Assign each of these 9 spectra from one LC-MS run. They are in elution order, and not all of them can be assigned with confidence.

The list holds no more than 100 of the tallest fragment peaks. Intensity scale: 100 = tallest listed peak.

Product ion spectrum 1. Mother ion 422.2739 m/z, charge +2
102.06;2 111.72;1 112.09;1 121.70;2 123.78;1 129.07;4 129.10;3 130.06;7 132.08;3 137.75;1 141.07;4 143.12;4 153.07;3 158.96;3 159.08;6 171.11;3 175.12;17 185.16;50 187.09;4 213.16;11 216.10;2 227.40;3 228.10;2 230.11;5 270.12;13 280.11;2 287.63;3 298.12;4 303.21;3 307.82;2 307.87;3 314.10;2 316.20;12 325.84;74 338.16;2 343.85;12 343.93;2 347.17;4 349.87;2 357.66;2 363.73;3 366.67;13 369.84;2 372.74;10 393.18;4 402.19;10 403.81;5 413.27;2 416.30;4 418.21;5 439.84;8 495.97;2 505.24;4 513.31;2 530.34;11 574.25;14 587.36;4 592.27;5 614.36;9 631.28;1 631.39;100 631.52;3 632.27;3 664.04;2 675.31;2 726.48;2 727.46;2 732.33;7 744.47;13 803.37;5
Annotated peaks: 112.09 [imm(R-NH3)] | 175.12 [y1] | 185.16 [a2] | 213.16 [b2] | 216.10 [int TN] | 303.21 [y2] | 316.20 [y5++] | 363.73 [y6-H2O++] | 372.74 [y6++] | 413.27 [parent-H2O++] | 416.30 [y3] | 513.31 [y4-NH3] | 530.34 [y4] | 614.36 [y5-NH3] | 631.39 [y5] | 744.47 [y6]
Best candidate: VITNLKR [0.50]; alternatively VLTNLKR [0.50]
I/L variants: identical fragment masses.

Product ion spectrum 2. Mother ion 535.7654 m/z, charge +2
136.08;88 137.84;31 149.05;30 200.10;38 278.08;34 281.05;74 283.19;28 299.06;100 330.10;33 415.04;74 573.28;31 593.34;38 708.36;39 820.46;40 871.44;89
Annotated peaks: 136.08 [imm(Y)] | 200.10 [b2] | 593.34 [y5] | 708.36 [y6] | 871.44 [y7]
Best candidate: AQYDFVTAR [0.90]
Calculated mass: 1069.5193 Da | Cleavages seen: 3 of 8 | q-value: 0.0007 | Source protein: Ribosomal RNA small subunit methyltransferase G (rsmG, Q04K39) | Order not shown by the fragments: A1-Q2, F5-R9

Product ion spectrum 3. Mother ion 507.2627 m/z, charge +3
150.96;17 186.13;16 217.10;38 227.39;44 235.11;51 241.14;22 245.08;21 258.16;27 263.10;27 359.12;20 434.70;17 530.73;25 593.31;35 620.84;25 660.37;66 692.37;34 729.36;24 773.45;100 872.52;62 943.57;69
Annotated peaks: 235.11 [a2] | 245.08 [int DE] | 263.10 [b2] | 359.12 [int DEN] | 620.84 [y11-NH3++] | 660.37 [y5] | 773.45 [y6] | 872.52 [y7] | 943.57 [y8]
Best candidate: FDENAAVIIREDK [0.90]
Calculated mass: 1518.7678 Da | Cleavages seen: 5 of 12 | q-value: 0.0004 | Source protein: Large ribosomal subunit protein uL14 (rplN, Q04MM6) | Order not shown by the fragments: F1-D2, E3-A5, I9-K13

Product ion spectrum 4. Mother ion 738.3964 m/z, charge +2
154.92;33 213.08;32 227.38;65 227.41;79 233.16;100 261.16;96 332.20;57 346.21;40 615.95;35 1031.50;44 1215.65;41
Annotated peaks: 233.16 [a2] | 261.16 [b2] | 332.20 [b3] | 346.21 [y3] | 1031.50 [y9] | 1215.65 [y11]
Best candidate: LFALNSNQEIAQK [0.90]
Calculated mass: 1474.7780 Da | Cleavages seen: 4 of 12 | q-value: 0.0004 | Source protein: Putative ribose-phosphate pyrophosphokinase 2 (prs2, P65241) | Order not shown by the fragments: L1-F2, N5-I10, A11-K13

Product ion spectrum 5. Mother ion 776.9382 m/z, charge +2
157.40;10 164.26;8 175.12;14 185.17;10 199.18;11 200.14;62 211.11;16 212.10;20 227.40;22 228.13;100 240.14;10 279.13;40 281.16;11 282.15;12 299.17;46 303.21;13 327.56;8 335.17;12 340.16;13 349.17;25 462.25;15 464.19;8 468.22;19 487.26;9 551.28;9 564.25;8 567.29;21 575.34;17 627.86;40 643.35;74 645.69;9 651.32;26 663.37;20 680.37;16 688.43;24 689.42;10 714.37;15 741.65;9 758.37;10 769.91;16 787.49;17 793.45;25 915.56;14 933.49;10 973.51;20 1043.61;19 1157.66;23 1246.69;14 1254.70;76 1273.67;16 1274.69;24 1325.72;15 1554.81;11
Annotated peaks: 200.14 [a2] | 211.11 [b2-NH3] | 212.10 [int PN] | 228.13 [b2] | 281.16 [b3-H2O] | 282.15 [b3-NH3] | 299.17 [b3] | 340.16 [int PNQ] | 349.17 [y3] | 462.25 [y4] | 468.22 [int PNQQ] | 567.29 [int PNQQV] | 575.34 [y5] | 627.86 [y11++] | 663.37 [y12++] | 680.37 [int PNQQVL] | 688.43 [y6] | 787.49 [y7] | 915.56 [y8] | 1043.61 [y9] | 1157.66 [y10] | 1254.70 [y11] | 1325.72 [y12]
Best candidate: NLAPNQQVLILSDK [0.35]; alternatively NLAPNQQVILLSDK [0.30]; alternatively NLAPNQQVLLLSDK [0.30]
I/L variants: identical fragment masses.

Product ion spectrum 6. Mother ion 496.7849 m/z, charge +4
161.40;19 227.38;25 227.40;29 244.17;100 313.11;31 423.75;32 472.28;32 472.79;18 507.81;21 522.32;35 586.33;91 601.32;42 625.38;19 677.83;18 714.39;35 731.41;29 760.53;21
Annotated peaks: 244.17 [y2] | 423.75 [b7++] | 472.28 [y4] | 586.33 [b10++] | 601.32 [y5] | 714.39 [y6]
Best candidate: ITQHRPLPVEVLELDPK [0.90]
Calculated mass: 1983.1153 Da | Cleavages seen: 6 of 16 | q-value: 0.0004 | Source protein: Pyruvate oxidase (spxB, Q54970) | Order not shown by the fragments: I1-L7, P8-E10, L14-D15, P16-K17

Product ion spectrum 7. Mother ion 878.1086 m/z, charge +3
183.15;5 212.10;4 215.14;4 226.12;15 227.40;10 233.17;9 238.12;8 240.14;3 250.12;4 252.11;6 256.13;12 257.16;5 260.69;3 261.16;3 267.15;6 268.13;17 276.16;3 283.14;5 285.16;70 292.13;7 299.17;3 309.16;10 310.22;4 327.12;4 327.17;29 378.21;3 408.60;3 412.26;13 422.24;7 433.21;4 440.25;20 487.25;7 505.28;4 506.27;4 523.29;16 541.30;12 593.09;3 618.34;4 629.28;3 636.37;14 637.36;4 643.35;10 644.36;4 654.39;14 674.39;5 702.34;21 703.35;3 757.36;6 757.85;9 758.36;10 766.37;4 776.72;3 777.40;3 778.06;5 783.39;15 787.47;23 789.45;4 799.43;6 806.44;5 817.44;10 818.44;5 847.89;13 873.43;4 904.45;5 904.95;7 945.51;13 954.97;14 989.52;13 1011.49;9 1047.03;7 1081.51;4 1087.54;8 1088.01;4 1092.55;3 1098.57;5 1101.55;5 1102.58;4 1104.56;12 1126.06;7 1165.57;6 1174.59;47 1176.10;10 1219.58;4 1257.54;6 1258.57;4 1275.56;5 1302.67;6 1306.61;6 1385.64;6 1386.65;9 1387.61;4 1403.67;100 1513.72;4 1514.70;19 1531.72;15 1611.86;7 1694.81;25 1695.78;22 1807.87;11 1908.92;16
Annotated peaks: 215.14 [int IT] | 226.12 [int QP] | 238.12 [int PGT-H2O] | 256.13 [int PGT] | 257.16 [a3] | 267.15 [b3-H2O] | 268.13 [b3-NH3] | 276.16 [y2] | 285.16 [b3] | 292.13 [int YQ] | 327.17 [int PGTA] | 440.25 [int PGTAI] | 541.30 [int PGTAIT] | 674.39 [y5] | 702.34 [y12++] | 757.36 [y13-H2O++] | 757.85 [y13-NH3++] | 758.36 [y13-NH3++ iso1] | 766.37 [y13++] | 783.39 [y21+++] | 787.47 [y6] | 954.97 [y16++] | 989.52 [y8] | 1047.03 [y18++] | 1087.54 [y9-NH3] | 1104.56 [y9] | 1126.06 [y20++] | 1165.57 [y21-H2O++] | 1174.59 [y21++] | 1219.58 [y10] | 1306.61 [y11] | 1385.64 [y12-H2O] | 1386.65 [y12-NH3] | 1403.67 [y12] | 1513.72 [y13-H2O] | 1514.70 [y13-NH3] | 1531.72 [y13] | 1807.87 [y15] | 1908.92 [y16]
Best candidate: NGLPGTAITLYQPSDDSDIRELEK [0.99]
Calculated mass: 2631.3028 Da | Cleavages seen: 14 of 23 | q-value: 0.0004 | Source protein: DEAD-box ATP-dependent RNA helicase CshB (cshB, A0A0H2ZPR8) | Order not shown by the fragments: N1-L3, G5-T6, A7-I8, L10-Y11, S17-D18, R20-L22, E23-K24

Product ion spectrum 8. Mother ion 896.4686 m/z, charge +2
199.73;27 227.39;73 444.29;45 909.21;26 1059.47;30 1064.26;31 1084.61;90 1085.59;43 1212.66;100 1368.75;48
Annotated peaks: 444.29 [y4] | 1084.61 [y10] | 1212.66 [y12] | 1368.75 [y14]
Best candidate: YLM(ox)GVGAPDSLIDGVIR [0.90]
Calculated mass: 1790.9237 Da | Cleavages seen: 4 of 16 | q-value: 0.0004 | Source protein: Queuine tRNA-ribosyltransferase (tgt, Q04IB3) | Order not shown by the fragments: Y1-M3, G4-V5, G6-A7, P8-D13, G14-R17

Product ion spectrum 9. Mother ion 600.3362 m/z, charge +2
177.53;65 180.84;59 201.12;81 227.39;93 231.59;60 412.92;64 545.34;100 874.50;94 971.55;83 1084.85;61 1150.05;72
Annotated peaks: 201.12 [a2] | 545.34 [y5] | 874.50 [y8] | 971.55 [y9]
Best candidate: DLPDTIASLVR [0.90]
Calculated mass: 1198.6558 Da | Cleavages seen: 3 of 10 | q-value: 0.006 | Source protein: Acetyl-coenzyme A carboxylase carboxyl transferase subunit beta (accD, P0CC08) | Order not shown by the fragments: D1-L2, D4-I6, A7-R11

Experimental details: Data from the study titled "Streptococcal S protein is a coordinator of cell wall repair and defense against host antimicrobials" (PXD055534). Taxon: Streptococcus pneumoniae D39. Cells grown in C+Y to OD600 0.2, detergent lysis and sonication, GFP-Trap pull-down; on-bead miST digestion (deoxycholate, chloroacetamide, Trypsin/LysC), SCX desalting; LC-MS/MS on Orbitrap Exploris 480. Recorded for this sample: strain: D39; material: cell lysate; medium: C+Y medium; time: exponential phase (OD600 0.2); extract: GFP-Trap pull-down. The proteins were cleaved with trypsin. For these measurements the instrument was Orbitrap Exploris 480.